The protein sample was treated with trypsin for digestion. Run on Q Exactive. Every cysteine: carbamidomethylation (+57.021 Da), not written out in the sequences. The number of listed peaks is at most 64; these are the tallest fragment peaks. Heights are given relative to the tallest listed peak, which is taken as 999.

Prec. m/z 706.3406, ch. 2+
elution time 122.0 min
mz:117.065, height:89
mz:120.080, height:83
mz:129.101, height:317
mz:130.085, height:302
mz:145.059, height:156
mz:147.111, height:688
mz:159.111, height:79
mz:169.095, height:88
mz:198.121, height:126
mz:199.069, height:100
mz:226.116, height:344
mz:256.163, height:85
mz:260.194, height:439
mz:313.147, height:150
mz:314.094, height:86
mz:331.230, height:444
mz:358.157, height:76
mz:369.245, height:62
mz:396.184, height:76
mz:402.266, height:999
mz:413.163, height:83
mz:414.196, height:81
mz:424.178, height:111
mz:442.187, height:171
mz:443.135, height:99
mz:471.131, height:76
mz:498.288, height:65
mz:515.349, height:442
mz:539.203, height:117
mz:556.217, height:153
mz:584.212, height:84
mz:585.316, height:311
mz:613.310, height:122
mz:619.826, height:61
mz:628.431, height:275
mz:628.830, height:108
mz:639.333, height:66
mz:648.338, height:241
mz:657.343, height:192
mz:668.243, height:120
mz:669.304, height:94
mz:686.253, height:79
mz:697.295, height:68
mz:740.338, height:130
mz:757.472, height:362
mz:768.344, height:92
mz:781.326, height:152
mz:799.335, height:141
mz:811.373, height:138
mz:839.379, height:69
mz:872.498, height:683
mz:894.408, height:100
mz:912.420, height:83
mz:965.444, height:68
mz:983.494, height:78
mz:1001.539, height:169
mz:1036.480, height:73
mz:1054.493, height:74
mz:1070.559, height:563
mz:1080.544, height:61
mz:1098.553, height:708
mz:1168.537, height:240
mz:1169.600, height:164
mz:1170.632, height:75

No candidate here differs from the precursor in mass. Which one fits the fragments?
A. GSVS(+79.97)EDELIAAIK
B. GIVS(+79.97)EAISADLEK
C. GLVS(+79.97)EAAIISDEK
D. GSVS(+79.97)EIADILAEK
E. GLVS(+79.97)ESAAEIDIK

A fits best. How many b and y ions does each candidate match? 11 for A, 1 for B, 1 for C, 5 for D and 2 for E.

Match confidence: 0.99
Ions assigned: 147.111 y1 +K | 260.194 y2 +I | 331.230 y3 +A | 402.266 y4 +A | 515.349 y5 +I | 628.431 y6 +L | 757.472 y7 +E | 872.498 y8 +D | 1001.539 y9 +E | 1168.537 y10 +S(+79.97) | 145.059 b2 +GS | 129.101 y1-18 | 130.085 y1-17 | 1070.559 y10-98 | 585.316 y11-98^2 | 628.830 y12-98^2 | 669.304 y12-17^2 | 226.116 b3-18 | 313.147 b4-98 | 442.187 b5-98 | 686.253 b7-98 | 799.335 b8-98 | 912.420 b9-98 | 1054.493 b11-98 | 117.065 a2 | 657.343 precursor-98^2 | 256.163 IAA internal | 358.157 DEL internal | 369.245 LIAA internal